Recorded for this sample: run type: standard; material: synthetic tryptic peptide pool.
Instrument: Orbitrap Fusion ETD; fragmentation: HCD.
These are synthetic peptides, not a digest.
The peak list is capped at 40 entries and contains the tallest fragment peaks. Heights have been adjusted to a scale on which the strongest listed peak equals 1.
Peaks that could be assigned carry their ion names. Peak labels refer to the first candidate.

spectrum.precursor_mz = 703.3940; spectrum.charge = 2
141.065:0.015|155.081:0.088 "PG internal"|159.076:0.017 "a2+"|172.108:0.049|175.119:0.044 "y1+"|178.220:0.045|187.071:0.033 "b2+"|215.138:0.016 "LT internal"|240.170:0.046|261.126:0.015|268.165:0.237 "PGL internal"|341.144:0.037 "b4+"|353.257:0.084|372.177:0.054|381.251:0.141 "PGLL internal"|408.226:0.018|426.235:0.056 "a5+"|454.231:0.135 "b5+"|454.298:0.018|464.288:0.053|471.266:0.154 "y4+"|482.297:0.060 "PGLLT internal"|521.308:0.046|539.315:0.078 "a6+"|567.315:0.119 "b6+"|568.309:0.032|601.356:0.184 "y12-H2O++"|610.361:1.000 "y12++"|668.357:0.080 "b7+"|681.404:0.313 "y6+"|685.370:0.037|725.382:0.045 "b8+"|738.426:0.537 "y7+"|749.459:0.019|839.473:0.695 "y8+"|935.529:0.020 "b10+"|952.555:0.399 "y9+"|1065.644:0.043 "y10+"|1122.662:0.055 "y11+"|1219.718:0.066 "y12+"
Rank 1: GEPGLLTGPLPAQR
Confidence: firm
Calculated mass: 1404.7725 Da; Precursor neutral mass: 1404.773 Da; Order not fixed by the main ion series: G1-E2, P9-L10, P11-Q13